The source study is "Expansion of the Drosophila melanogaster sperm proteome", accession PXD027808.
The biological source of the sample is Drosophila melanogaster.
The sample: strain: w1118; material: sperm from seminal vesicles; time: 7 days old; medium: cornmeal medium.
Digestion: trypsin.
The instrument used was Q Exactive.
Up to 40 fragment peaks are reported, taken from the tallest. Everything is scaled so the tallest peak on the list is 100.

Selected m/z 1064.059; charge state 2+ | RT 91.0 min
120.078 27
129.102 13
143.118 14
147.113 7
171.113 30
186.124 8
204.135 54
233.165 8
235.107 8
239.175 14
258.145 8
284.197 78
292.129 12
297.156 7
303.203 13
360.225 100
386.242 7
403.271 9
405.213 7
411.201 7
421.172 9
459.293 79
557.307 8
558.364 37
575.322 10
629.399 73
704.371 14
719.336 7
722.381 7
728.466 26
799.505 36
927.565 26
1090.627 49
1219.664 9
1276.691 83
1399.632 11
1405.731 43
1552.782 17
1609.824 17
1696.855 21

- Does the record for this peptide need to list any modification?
  No reportable modification.

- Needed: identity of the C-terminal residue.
  Lysine [K].

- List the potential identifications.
  * GLLFSGFEGEYQAVAVVGVGK (prob. 0.99)

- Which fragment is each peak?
  147.11  y1
204.14  y2
303.20  y3
360.23  y4
459.29  y5
558.36  y6
629.40  y7
728.47  y8
799.51  y9
927.57  y10
1090.63  y11
1219.66  y12
1276.69  y13
1405.73  y14
1609.82  y16
1696.86  y17
171.11  b2
284.20  b3
575.32  b6
722.38  b7
129.10  y1-H2O
186.12  y2-H2O
557.31  b6-H2O
704.37  b7-H2O
143.12  a2
235.11  int(FS)
292.13  int(YQ)
405.21  int(LFSG)
421.17  int(EYQ)

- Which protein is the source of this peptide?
  Cytosol aminopeptidase (loopin-1, Q7K2S9), residues 89 to 109.

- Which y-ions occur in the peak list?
  y1, y2, y3, y4, y5, y6, y7, y8, y9, y10, y11, y12, y13, y14, y16 and y17.

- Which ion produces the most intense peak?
  m/z 360.225: y4, the last 4 residues (GVGK), charge 1+.

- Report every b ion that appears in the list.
  b2, b3, b6 and b7.